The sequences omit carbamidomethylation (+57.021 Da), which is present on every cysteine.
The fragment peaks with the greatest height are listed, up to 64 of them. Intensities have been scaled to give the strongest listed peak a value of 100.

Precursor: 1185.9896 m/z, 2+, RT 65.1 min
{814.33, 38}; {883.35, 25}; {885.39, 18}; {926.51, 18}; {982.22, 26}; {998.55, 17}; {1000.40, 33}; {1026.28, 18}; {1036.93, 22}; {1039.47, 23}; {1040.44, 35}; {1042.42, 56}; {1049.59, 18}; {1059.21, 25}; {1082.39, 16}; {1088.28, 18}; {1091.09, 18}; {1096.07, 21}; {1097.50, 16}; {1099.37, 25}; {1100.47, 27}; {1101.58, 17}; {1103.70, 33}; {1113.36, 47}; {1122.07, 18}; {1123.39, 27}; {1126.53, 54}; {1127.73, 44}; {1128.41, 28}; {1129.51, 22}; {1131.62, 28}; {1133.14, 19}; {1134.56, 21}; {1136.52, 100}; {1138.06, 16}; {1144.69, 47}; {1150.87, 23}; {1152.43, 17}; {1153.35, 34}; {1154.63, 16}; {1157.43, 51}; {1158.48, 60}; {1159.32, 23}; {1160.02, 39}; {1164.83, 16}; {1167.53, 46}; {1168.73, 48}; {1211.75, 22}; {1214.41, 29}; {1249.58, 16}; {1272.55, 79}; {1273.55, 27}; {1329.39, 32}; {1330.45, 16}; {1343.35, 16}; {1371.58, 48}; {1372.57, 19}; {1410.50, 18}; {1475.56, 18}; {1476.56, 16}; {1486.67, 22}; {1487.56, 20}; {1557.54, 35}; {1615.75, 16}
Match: VPGDEEEEDVDDLDNEFNYK (secure)
PTMs: none; Molecular formula: C100H143N23O44; Monoisotopic mass: 2369.9659 Da; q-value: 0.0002; Order not shown by the fragments: P2-E7, L13-D14, N15-K20
Assignments: y(6) 814.33; b(8) 885.39; b(9)-H2O 982.22; b(9) 1000.40; y(8) 1042.42; b(10) 1099.37; y(19)^2 1136.52; y(9) 1157.43; b(11) 1214.41; y(10) 1272.55; y(10) iso1 1273.55; b(12) 1329.39; b(12) iso1 1330.45; y(11) 1371.58; y(11) iso1 1372.57; y(12) 1486.67; y(12) iso1 1487.56; b(14) 1557.54; y(13) 1615.75

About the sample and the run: Peptides were generated by digestion with trypsin. Fragmentation = CID. The fragment scans are low resolution (about ±0.5 m/z).